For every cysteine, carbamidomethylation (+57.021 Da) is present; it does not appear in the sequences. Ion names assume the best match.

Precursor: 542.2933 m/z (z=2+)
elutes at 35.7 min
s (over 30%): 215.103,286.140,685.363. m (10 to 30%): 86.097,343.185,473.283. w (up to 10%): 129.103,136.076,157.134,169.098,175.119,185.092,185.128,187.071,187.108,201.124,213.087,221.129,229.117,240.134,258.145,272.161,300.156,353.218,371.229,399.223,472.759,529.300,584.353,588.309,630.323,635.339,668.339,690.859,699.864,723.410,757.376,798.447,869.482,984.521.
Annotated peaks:
mz,ion
86.097,L/I immonium
157.134,int(AI-CO)
175.119,y1
185.092,int(PD-CO)
185.128,int(AI)
187.071,int(DA)
187.108,a2
213.087,int(PD)
215.103,b2
258.145,a3
286.140,b3
300.156,int(DAI)
343.185,y7^2+
371.229,a4
399.223,b4
473.283,y5
588.309,y6
668.339,y7-NH3
685.363,y7
798.447,y8
869.482,y9
Top candidate: VDAIPDGGLAR
Confidence: very strong
Close rivals: none in contention
Modifications: none | Elemental formula: C46H78N14O16 | Precursor error: +0.0 ppm | Explained intensity: 88% | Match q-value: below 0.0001 | Protein match: Probable allantoicase (alc, Q0RQQ6) | Observed mass: 1082.572 Da | Order not shown by the fragments: V1-D2, G7-A10

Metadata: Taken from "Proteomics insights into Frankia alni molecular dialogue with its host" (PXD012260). This sample is of Frankia alni ACN14a origin. Recorded for this sample: strain: ACN14a. The peptides result from digestion with trypsin. Data were collected on Q Exactive.